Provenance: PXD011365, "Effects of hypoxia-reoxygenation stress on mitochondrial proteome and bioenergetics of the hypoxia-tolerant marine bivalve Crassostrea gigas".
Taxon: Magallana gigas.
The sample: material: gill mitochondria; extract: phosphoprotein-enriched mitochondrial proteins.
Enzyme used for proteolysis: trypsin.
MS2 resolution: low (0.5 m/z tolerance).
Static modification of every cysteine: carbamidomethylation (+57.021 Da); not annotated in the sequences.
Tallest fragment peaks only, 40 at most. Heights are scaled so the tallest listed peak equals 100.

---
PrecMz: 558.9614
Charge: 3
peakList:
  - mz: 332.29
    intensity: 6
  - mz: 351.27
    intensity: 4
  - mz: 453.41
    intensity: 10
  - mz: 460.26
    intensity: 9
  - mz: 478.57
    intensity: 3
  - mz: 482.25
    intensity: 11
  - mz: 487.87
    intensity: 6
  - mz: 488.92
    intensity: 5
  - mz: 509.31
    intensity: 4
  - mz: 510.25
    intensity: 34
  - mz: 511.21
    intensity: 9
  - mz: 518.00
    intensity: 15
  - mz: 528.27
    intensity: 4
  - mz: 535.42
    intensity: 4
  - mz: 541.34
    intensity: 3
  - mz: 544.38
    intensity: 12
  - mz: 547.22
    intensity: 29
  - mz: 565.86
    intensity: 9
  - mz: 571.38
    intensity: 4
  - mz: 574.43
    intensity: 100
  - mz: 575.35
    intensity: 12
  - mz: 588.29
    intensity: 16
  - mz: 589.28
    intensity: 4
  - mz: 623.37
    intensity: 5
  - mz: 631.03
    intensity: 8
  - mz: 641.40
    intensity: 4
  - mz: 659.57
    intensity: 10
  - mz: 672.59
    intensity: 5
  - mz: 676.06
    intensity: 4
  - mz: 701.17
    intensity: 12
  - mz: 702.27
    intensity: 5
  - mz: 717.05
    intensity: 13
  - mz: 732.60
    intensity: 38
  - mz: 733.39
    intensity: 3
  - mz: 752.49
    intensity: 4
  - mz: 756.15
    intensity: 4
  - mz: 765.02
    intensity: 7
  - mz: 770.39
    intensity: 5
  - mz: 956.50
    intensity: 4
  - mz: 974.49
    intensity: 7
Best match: TETKVNPGKMDDIVK, very likely
Mods: none; Chemical formula: C71H123N19O25S; Calculated monoisotopic mass: 1673.8658 Da; Explained intensity: 22%; Cleavages seen: 6 of 14; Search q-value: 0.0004; Protein: DUF1772 domain-containing protein (A0A8W8M9T2); Residues: 17-31; Organism: Magallana gigas; Order not fixed by the main ion series: T1-E2, V5-P7, G8-K9, M10-V14
Fragment annotation:
b3: 332.29
y8^2: 453.41
b4: 460.26
b9^2: 478.57
y13^3: 482.25
b14^3: 510.25
b5-18: 541.34
y5-18: 571.38
y12^2: 672.59
b7-18: 752.49
b14^2: 765.02
b7: 770.39